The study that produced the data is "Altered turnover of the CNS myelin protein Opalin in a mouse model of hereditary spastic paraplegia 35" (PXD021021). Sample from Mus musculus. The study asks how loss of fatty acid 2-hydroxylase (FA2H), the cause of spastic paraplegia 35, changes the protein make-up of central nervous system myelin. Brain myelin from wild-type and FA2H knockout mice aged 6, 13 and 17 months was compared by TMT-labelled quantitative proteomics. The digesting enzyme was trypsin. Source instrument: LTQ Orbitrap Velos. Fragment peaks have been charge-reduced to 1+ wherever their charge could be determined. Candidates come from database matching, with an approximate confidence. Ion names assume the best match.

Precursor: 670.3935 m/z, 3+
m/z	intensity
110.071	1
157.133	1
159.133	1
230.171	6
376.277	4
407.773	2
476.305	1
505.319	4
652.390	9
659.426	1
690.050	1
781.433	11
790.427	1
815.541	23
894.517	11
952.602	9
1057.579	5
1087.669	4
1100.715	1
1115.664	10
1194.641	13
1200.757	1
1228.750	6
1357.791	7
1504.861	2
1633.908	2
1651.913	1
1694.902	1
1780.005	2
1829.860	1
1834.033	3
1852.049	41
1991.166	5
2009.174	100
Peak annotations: 376.277 [y1] | 505.319 [y2] | 652.390 [y3] | 781.433 [y4] | 894.517 [y5] | 1057.579 [y6] | 1194.641 [y7] | 815.541 [b3] | 952.602 [b4] | 1115.664 [b5] | 1228.750 [b6] | 1357.791 [b7] | 1504.861 [b8] | 1633.908 [b9] | 1087.669 [a5] | 1200.757 [a6] | 2009.174 [precursor] | 110.071 [immonium H] | 230.171 [tag ion]
Sequence: (tmt)-LK(tmt)DHYLEFEK(tmt)
Assignment confidence: 99%
PTMs: a TMT 6/10/11-plex tag on the N-terminus, a TMT 6/10/11-plex tag on K2 and a TMT 6/10/11-plex tag on K10 | Chemical formula: C86[13C]12H152N17[15N]3O24 | Calculated monoisotopic mass: 2008.1602 Da | Explained intensity: 78% | Backbone bonds with an ion: 7 of 9 | Taxon: Mus musculus | Neutral mass: 2008.159 Da | Order not shown by the fragments: L1-D3